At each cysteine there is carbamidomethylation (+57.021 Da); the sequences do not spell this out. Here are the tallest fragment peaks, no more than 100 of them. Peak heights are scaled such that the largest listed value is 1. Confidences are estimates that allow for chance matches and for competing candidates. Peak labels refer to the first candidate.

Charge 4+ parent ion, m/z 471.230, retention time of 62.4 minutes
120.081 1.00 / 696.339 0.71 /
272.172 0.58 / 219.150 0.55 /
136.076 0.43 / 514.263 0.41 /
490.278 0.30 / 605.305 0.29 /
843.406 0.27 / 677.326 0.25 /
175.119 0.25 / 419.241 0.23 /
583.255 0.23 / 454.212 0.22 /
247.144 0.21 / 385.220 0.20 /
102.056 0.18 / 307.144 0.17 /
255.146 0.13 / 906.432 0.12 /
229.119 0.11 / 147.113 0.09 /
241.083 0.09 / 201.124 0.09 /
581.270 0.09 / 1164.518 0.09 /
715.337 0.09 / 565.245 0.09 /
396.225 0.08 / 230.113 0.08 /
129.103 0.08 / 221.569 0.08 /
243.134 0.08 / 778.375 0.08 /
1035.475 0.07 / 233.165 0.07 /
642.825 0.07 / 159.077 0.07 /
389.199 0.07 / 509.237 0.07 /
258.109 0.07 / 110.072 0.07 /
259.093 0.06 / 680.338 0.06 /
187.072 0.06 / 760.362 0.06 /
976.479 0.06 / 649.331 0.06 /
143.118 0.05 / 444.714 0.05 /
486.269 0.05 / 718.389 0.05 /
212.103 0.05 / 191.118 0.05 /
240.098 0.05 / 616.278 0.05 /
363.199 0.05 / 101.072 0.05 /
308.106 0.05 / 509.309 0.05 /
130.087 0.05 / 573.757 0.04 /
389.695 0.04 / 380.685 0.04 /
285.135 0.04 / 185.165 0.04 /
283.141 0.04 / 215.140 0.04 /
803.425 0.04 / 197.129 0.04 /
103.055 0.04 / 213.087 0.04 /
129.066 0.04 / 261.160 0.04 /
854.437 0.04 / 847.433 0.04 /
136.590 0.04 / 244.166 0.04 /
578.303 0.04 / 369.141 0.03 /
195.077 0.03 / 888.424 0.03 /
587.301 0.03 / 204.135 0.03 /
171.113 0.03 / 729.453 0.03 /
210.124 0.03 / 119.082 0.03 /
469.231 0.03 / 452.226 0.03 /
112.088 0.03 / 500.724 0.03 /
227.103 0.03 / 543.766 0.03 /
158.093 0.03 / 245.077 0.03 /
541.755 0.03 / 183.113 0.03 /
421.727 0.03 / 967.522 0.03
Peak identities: 175.119 -> y1 +R, 272.172 -> y2 +P, 136.590 -> y2++, 419.241 -> y3 +F, 210.124 -> y3++, 490.278 -> y4 +A, 605.305 -> y5 +D, 718.389 -> y6 +I, 847.433 -> y7 +E, 976.479 -> y8 +E, 385.220 -> b3 +RLD, 514.263 -> b4 +E, 677.326 -> b5 +Y, 778.375 -> b6 +T, 389.695 -> b6++, 906.432 -> b7 +Q, 1035.475 -> b8 +E, 1164.518 -> b9 +E, 158.093 -> y1-NH3, 255.146 -> y2-NH3, 543.766 -> y9-H2O++, 760.362 -> b6-H2O, 380.685 -> b6-H2O++, 888.424 -> b7-H2O, 444.714 -> b7-H2O++, 509.237 -> b8-H2O++, 573.757 -> b9-H2O++, 486.269 -> a4, 649.331 -> a5, 159.077 -> internal DA-CO, 187.072 -> internal DA, 201.124 -> internal LD-CO, 212.103 -> internal TQ-H2O, 215.140 -> internal EI-CO, 229.119 -> internal LD, 230.113 -> internal TQ, 240.098 -> internal QE-H2O, 241.083 -> internal EE-H2O, 243.134 -> internal EI, 245.077 -> internal DE, 258.109 -> internal QE, 259.093 -> internal EE, 101.072 -> Q immonium, 102.056 -> E immonium, 112.088 -> R-NH3 immonium, 120.081 -> F immonium, 136.076 -> Y immonium
Proposed peptide: RLDEYTQEEIDAFPR
Conf.: secure
Molecular formula: C82H124N22O29
Theoretical neutral mass: 1880.8905 Da
Matched intensity: 58%
Protein match: Large ribosomal subunit protein uL13m (MRPL13, Q9BYD1)
Protein's organism: Homo sapiens
Precursor neutral mass: 1880.891 Da
Order not fixed by the main ion series: R1-D3

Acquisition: The sample was taken from Homo sapiens. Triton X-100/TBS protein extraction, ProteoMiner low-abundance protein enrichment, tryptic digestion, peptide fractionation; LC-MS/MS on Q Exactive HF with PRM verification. Sample details: material: bladder tissue; method: LC-MS/MS, Q Exactive HF. For digestion, trypsin was used. Fragmented by HCD.